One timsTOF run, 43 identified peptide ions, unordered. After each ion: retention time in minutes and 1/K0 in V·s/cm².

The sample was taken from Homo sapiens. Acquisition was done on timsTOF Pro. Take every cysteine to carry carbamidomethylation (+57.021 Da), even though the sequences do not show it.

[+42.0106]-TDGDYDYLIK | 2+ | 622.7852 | 67.5 min | 0.947
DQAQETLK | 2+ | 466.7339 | 15.9 min | 0.822
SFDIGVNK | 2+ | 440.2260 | 39.0 min | 0.787
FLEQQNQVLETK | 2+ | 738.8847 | 45.0 min | 1.022
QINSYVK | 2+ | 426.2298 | 22.0 min | 0.802
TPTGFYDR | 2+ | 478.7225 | 29.7 min | 0.837
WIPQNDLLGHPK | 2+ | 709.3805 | 51.1 min | 1.026
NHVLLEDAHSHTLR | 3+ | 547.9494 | 25.8 min | 0.838
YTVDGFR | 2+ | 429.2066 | 36.1 min | 0.779
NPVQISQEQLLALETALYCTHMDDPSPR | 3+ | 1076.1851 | 95.6 min | 1.076
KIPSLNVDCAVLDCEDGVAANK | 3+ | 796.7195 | 63.9 min | 0.943
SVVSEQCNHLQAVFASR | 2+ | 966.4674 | 52.4 min | 1.162
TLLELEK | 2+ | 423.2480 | 45.3 min | 0.802
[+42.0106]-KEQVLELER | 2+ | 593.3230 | 35.0 min | 0.911
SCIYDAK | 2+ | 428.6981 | 14.9 min | 0.790
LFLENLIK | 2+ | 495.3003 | 76.7 min | 0.860
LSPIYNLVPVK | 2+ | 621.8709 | 71.4 min | 0.921
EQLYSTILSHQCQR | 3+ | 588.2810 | 45.8 min | 0.852
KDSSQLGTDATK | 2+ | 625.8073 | 8.1 min | 0.900
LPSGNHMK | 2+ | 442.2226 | 3.3 min | 0.795
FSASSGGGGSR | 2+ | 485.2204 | 6.4 min | 0.803
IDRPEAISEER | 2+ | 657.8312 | 27.1 min | 0.961
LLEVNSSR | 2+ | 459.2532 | 27.6 min | 0.832
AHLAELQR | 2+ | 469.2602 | 19.7 min | 0.828
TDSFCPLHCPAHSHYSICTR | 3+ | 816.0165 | 39.1 min | 0.979
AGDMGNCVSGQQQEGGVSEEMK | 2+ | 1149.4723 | 37.4 min | 1.192
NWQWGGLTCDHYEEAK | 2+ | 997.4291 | 55.5 min | 1.197
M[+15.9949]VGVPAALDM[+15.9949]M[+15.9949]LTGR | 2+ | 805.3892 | 61.0 min | 1.056
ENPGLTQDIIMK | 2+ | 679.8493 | 54.8 min | 0.966
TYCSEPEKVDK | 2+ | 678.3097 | 18.2 min | 0.975
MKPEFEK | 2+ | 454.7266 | 18.1 min | 0.825
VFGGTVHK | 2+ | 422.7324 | 13.5 min | 0.806
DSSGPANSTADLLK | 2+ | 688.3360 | 45.4 min | 0.980
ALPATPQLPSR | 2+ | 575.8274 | 47.1 min | 0.892
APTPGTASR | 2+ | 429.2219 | 7.7 min | 0.760
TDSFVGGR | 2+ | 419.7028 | 21.8 min | 0.760
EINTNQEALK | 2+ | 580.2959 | 26.5 min | 0.909
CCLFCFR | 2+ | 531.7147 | 57.8 min | 0.877
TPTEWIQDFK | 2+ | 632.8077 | 63.2 min | 0.934
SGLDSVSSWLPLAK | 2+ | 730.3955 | 86.2 min | 1.007
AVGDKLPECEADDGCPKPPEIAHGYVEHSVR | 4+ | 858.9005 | 45.6 min | 1.062
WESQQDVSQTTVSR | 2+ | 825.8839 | 33.5 min | 1.042
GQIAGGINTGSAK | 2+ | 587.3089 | 26.7 min | 0.894